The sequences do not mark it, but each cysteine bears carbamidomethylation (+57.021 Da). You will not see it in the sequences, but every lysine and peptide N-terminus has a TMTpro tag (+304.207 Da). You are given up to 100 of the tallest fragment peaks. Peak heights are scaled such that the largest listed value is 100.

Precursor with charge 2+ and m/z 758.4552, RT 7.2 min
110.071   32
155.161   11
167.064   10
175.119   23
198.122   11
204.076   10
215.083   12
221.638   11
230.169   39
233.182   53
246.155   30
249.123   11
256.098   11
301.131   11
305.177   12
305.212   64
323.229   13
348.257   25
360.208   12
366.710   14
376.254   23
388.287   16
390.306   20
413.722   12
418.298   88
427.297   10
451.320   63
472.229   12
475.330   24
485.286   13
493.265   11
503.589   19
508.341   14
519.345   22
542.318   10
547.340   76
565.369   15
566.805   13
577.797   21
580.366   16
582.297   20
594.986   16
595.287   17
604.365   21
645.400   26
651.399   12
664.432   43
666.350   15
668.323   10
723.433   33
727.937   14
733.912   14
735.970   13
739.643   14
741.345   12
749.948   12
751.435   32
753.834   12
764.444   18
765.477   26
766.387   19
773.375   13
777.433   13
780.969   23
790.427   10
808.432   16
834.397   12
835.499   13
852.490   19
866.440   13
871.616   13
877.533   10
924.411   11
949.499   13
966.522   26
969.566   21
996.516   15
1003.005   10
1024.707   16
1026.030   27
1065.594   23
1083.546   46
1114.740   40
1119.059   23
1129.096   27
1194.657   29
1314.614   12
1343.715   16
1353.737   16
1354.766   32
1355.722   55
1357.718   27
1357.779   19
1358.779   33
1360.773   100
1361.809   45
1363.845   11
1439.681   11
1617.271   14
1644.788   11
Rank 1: IEGFTNVK, 99%
Mods: only the fixed ones
Chemical formula: C57[13C]14H116N12[15N]4O19
Bonds covered: 7 of 7
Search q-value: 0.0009
Organism: Homo sapiens
Neutral mass: 1514.896 Da
Order taken from the database: none
Annotated peaks:
y1: 451.32
y3: 664.43
y4: 765.48
y6: 969.57
y6^2: 485.29
b1: 418.30
b2: 547.34
b3: 604.37
b4: 751.44
b5: 852.49
b6: 966.52
b7: 1065.59
b6-17: 949.50
a1: 390.31
a2: 519.35
a4: 723.43
p-17^2: 749.95
cleaved tag: 305.21

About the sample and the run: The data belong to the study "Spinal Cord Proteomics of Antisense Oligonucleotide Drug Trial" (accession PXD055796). The sample was taken from Homo sapiens. Experimental condition: run type: fraction series; material: spinal cord tissue; extract: high-pH reversed-phase peptide fraction; fraction: 06. Digestion of the proteins employed trypsin. Spectra were acquired by HCD fragmentation; the instrument was Orbitrap Astral.